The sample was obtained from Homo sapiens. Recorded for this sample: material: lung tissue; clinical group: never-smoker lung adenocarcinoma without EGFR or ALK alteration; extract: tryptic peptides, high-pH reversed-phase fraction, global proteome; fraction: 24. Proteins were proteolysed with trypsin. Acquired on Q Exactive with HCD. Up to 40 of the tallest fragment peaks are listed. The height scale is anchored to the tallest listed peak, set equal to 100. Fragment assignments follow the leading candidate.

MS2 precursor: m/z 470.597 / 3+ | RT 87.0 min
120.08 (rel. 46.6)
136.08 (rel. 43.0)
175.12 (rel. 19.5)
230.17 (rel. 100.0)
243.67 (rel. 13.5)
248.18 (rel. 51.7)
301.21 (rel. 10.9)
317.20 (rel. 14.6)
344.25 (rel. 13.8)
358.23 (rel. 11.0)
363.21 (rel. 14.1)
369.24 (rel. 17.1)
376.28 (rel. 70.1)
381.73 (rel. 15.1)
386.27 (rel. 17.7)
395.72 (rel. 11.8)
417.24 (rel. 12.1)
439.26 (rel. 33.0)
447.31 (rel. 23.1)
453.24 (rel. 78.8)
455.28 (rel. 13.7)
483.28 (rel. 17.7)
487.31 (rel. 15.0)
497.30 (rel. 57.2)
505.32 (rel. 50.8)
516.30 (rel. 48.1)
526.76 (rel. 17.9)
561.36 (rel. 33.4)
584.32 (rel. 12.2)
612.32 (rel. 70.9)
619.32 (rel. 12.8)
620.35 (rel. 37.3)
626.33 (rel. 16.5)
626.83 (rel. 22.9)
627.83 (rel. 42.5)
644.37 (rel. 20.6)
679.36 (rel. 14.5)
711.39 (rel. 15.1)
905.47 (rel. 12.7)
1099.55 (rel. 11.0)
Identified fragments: 120.08 imm F, 230.17 tag ion, 376.28 y_1, 386.27 b_1, 395.72 b_4^2, 453.24 b_5^2, 487.31 y_2-18, 497.30 b_2-17, 505.32 y_2, 620.35 y_3, 644.37 b_3-17, 905.47 b_5
Assignment: [+229.1629]-RQFEDEK[+229.1629]
Est. probability: 99%
Modifications: a TMT 6/10/11-plex tag on the N-terminus and a TMT 6/10/11-plex tag on K7
Calculated monoisotopic mass: 1408.7716 Da
Share of listed intensity explained: 45%
Protein's organism: Homo sapiens
Observed mass: 1408.769 Da
Order not shown by the fragments: Q2-E4